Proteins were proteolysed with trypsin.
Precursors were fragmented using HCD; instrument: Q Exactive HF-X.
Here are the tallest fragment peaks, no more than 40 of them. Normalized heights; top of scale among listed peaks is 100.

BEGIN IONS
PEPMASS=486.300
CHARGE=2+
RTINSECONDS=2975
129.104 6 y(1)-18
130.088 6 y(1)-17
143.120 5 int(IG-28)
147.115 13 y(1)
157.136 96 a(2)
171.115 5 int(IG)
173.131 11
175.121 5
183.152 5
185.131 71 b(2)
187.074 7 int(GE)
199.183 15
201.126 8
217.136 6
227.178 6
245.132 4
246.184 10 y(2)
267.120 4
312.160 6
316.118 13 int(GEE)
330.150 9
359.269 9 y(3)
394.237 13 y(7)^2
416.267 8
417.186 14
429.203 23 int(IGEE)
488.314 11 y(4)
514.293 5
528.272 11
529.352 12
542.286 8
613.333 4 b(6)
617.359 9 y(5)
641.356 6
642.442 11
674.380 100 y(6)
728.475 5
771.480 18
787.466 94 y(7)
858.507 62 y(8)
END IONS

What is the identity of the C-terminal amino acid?
K (lysine).

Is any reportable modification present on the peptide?
None to report.

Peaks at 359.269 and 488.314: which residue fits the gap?
Observed difference: 129.045. Matching residue: glutamate (E). Residue mass: 129.043.

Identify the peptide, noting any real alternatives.
LAIGEELVK
Confidence: near certain

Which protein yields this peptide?
Phosphoglycerate kinase (pgk, A0AB35G0F9, Leuconostoc gelidum), residues 341 to 349; it is shared, with other genes numbering 1.

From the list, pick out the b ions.
b2 and b6.

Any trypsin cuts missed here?
Zero.